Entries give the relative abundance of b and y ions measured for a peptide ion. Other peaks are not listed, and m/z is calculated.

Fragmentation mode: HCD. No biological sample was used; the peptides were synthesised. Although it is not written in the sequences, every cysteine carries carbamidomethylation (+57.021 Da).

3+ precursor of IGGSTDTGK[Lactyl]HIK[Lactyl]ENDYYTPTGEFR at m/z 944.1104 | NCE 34
```text
1. 171.11 15.1% b2
2. 175.12 20.8% y1
3. 228.13 9.2% b3
4. 322.19 17.6% y2
5. 353.68 15.9% y6 2+
6. 706.35 100.0% y6
7. 807.40 49.0% y7
8. 970.46 47.7% y8
9. 971.45 40.6% y15 2+
10. 1026.49 16.9% b10
11. 1133.53 27.9% y9
12. 1248.55 12.0% y10
13. 1330.61 11.2% y22 2+
14. 1362.60 9.9% y11
15. 1491.64 10.1% y12
16. 1691.75 10.1% y13
```

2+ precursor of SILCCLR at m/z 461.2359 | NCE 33
```text
1. 175.12 9.8% y1
2. 201.12 19.6% b2
3. 288.20 3.0% y2
4. 304.64 2.2% y4 2+
5. 314.21 1.0% b3
6. 361.18 3.1% y5 2+
7. 448.23 17.4% y3
8. 608.26 57.2% y4
9. 721.35 100.0% y5
10. 834.43 0.8% y6
```

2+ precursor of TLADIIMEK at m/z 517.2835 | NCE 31
```text
1. 147.11 21.2% y1
2. 215.14 65.5% b2
3. 276.16 16.6% y2
4. 286.18 10.0% b3
5. 401.20 8.1% b4
6. 407.20 29.9% y3
7. 410.22 1.2% y7 2+
8. 514.29 4.3% b5
9. 520.28 14.8% y4
10. 627.37 0.2% b6
11. 633.36 11.4% y5
12. 748.39 27.3% y6
13. 758.41 1.3% b7
14. 819.43 100.0% y7
15. 932.51 7.7% y8
```

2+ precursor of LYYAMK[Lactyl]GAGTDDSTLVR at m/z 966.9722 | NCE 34
```text
1. 175.12 20.1% y1
2. 274.19 3.3% y2
3. 277.15 40.5% b2
4. 387.27 3.5% y3
5. 440.22 20.4% b3
6. 488.32 1.8% y4
7. 511.26 10.6% b4
8. 575.35 31.8% y5
9. 642.30 2.4% b5
10. 646.33 1.9% y12 2+
11. 690.38 21.9% y6
12. 805.41 5.7% y7
13. 906.45 9.0% y8
14. 963.47 35.0% y9
15. 1034.51 24.4% y10
16. 1091.53 100.0% y11
17. 1291.65 40.3% y12
18. 1422.69 20.4% y13
19. 1493.73 16.2% y14
20. 1656.79 6.0% y15
```

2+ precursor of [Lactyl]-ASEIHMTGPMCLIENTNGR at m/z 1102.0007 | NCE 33
```text
1. 175.12 35.7% y1
2. 232.14 21.0% y2
3. 346.18 26.0% y3
4. 447.23 34.7% y4
5. 561.27 100.0% y5
6. 690.32 92.3% y6
7. 700.80 6.4% b12 2+
8. 803.40 48.1% y7
9. 878.89 76.2% b15 2+
10. 916.48 34.2% y8
11. 1756.77 24.9% b15
```

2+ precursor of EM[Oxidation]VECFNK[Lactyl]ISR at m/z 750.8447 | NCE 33
```text
1. 175.12 80.5% y1
2. 262.15 73.0% y2
3. 277.09 76.4% b2
4. 375.24 45.8% y3
5. 376.15 23.2% b3
6. 575.35 33.9% y4
7. 689.39 72.9% y5
8. 836.46 100.0% y6
```

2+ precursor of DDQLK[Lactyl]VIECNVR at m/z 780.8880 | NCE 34
```text
1. 175.12 45.9% y1
2. 231.06 33.0% b2
3. 274.19 7.7% y2
4. 359.12 100.0% b3
5. 388.23 8.1% y3
6. 472.20 32.9% b4
7. 672.32 19.0% b5
8. 771.39 6.7% b6
```

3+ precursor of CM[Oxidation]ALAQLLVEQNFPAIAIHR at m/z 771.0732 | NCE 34
```text
1. 175.12 46.6% y1
2. 312.18 13.1% y2
3. 389.24 10.9% y7 2+
4. 425.26 5.0% y3
5. 496.30 16.7% y4
6. 609.38 8.0% y5
7. 680.42 10.6% y6
8. 777.47 100.0% y7
9. 924.54 22.2% y8
10. 1038.58 29.1% y9
11. 1166.64 12.8% y10
12. 1295.69 23.4% y11
13. 1394.75 9.5% y12
14. 1507.84 3.2% y13
```

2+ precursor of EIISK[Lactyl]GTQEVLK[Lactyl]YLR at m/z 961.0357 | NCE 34
```text
1. 175.12 29.9% y1
2. 243.13 61.2% b2
3. 288.20 7.1% y2
4. 356.22 15.6% b3
5. 443.25 3.7% b4
6. 451.27 22.1% y3
7. 651.38 15.9% y4
8. 700.39 1.4% b6
9. 764.47 20.4% y5
10. 863.53 16.1% y6
11. 992.58 20.6% y7
12. 1058.54 9.0% b9
13. 1120.64 19.6% y8
14. 1221.68 22.6% y9
15. 1278.71 100.0% y10
16. 1478.82 19.4% y11
17. 1565.85 40.7% y12
18. 1678.94 6.6% y13
```

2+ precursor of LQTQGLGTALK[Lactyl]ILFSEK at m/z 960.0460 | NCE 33
```text
1. 147.11 13.4% y1
2. 242.15 94.9% b2
3. 276.16 9.8% y2
4. 343.20 27.5% b3
5. 363.19 48.6% y3
6. 471.26 2.9% b4
7. 510.26 59.8% y4
8. 528.28 10.9% b5
9. 623.34 73.6% y5
10. 639.87 1.0% y11 2+
11. 641.36 4.7% b6
12. 696.41 3.2% y12 2+
13. 736.42 45.4% y6
14. 839.47 0.9% y15 2+
15. 870.47 1.8% b9
16. 886.99 1.0% b16 2+
17. 936.54 40.5% y7
18. 983.55 3.0% b10
19. 1049.62 33.3% y8
20. 1120.66 33.7% y9
21. 1183.67 2.3% b11
22. 1221.71 21.5% y10
23. 1278.73 100.0% y11
24. 1391.81 16.3% y12
25. 1448.84 51.5% y13
26. 1576.89 8.9% y14
27. 1643.94 1.3% b15
28. 1677.94 21.3% y15
```

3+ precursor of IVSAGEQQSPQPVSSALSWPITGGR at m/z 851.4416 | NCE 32
```text
1. 175.12 34.5% y1
2. 213.16 32.3% b2
3. 232.14 2.8% y2
4. 289.16 16.7% y3
5. 300.19 6.9% b3
6. 300.68 17.8% y6 2+
7. 390.21 23.5% y4
8. 393.72 1.8% y7 2+
9. 437.23 1.6% y8 2+
10. 503.29 3.0% y5
11. 529.29 4.1% y10 2+
12. 600.35 100.0% y6
13. 616.33 7.9% y12 2+
14. 685.35 11.9% b7
15. 714.39 1.9% y14 2+
16. 786.43 50.0% y7
17. 813.41 5.9% b8
18. 870.46 0.5% y17 2+
19. 873.46 80.4% y8
20. 900.44 23.3% b9
21. 986.54 50.4% y9
22. 998.52 2.4% y19 2+
23. 1057.58 5.6% y10
24. 1125.55 23.6% b11
25. 1144.61 6.9% y11
26. 1231.64 26.6% y12
27. 1330.71 5.0% y13
28. 1427.76 17.1% y14
```

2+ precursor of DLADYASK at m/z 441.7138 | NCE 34
```text
1. 147.11 70.2% y1
2. 229.12 36.0% b2
3. 234.14 96.6% y2
4. 305.18 33.3% y3
5. 468.25 51.3% y4
6. 583.27 28.2% y5
7. 654.31 100.0% y6
```

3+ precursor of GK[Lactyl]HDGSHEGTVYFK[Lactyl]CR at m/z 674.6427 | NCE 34
```text
1. 175.12 100.0% y1
2. 258.14 45.0% b2
3. 395.20 25.2% b3
4. 396.18 71.4% b7 2+
5. 460.70 61.7% b8 2+
6. 489.21 65.3% b9 2+
7. 510.23 16.3% b4
8. 539.73 43.8% b10 2+
9. 589.27 34.8% b11 2+
10. 654.28 19.6% b6
11. 684.82 14.4% y10 2+
12. 791.34 30.4% b7
13. 1102.54 36.6% y8
```

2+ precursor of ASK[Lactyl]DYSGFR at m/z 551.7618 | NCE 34
```text
1. 159.08 6.3% b2
2. 175.12 32.2% y1
3. 322.19 5.2% y2
4. 359.19 3.1% b3
5. 379.21 11.9% y3
6. 391.17 0.5% b7 2+
7. 466.24 29.2% y4
8. 472.73 10.3% y7 2+
9. 474.22 3.3% b4
10. 516.24 4.5% y8 2+
11. 629.30 59.2% y5
12. 744.33 100.0% y6
13. 944.45 29.4% y7
14. 1031.48 6.1% y8
```